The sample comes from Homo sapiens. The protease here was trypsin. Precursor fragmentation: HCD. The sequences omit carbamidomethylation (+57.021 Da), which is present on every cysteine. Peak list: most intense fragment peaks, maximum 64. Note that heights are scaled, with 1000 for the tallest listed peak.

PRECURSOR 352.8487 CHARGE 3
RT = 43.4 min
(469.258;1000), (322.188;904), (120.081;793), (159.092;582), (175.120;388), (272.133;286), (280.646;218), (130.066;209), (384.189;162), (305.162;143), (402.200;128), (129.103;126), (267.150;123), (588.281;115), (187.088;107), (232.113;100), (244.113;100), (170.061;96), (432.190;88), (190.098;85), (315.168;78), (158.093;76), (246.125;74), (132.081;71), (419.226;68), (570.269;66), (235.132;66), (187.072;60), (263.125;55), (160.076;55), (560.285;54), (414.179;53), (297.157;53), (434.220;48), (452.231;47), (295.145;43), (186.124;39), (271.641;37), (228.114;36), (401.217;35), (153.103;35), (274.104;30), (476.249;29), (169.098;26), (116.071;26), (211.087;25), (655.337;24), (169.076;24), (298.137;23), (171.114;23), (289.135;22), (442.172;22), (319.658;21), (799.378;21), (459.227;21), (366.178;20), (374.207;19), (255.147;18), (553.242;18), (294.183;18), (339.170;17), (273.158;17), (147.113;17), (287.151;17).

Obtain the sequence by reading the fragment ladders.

Taking the precursor at m/z 352.8487 with its charge of 3+, we get a neutral mass of 1055.524 Da.

Starting from water plus a proton (19.018), the y series reads from the C-terminus:
y1 175.120: +156.102 = R
y2 322.188: +147.068 = F
y3 469.258: +147.070 = F
y4 655.337: +186.079 = W
Step from the final y ion to the whole peptide (MH+): 401.19 = an unassigned stretch

b series | from N-terminus | start H+ (1.007):
b2 186.124: +185.117 = a gap that fits G + K (order open)
b3 315.168: +129.044 = E
b4 402.200: +87.032 = S
b5 588.281: +186.081 = W
How far from the last b ion to MH+ minus water? 450.24 = an unassigned stretch

From these steps alone: (185.117 Da)ESWFFR.

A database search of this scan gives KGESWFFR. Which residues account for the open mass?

KG weighs 185.116, for the gap of 185.117.
Peptide mass: 1055.519 Da (calculated).

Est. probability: 99%
Annotated peaks:
120.08: immonium F
158.09: y1-NH3
159.09: immonium W
169.10: b2-NH3
175.12: y1
186.12: b2
187.07: internal GE
235.13: y3++
267.15: internal FF-CO
274.10: internal GES
295.15: internal FF
297.16: b3-H2O
298.14: b3-NH3
305.16: y2-NH3
315.17: b3
319.66: y4-NH3++
322.19: y2
374.21: a4
384.19: b4-H2O
402.20: b4
452.23: y3-NH3
469.26: y3
560.29: a5
570.27: b5-H2O
588.28: b5
655.34: y4